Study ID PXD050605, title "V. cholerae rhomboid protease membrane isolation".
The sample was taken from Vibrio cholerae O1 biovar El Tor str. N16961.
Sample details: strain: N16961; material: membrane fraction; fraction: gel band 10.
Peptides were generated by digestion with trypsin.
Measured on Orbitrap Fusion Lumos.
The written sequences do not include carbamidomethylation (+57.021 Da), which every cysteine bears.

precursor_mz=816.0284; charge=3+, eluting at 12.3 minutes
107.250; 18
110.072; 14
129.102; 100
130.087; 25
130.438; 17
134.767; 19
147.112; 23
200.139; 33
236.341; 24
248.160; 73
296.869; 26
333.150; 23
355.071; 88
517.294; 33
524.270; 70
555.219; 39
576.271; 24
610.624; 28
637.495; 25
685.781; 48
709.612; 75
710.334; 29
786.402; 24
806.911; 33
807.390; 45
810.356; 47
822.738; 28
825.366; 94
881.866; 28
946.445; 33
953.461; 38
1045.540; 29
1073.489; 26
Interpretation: KAM[Oxidation]SEEESNSAANQKDADFETK
Confidence: fairly confident
Theoretical neutral mass: 2445.0602 Da
Bond coverage: 8 of 21
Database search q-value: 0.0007
Neutral mass: 2445.063 Da
Annotation: y1-H2O (129.102), y7 (825.366), y2 (248.160), y4 (524.270), precursor-NH3+++ (810.356), b10++ (555.219), y8 (953.461), b2 (200.139), y6 (710.334), y1-NH3 (130.087), y1 (147.112)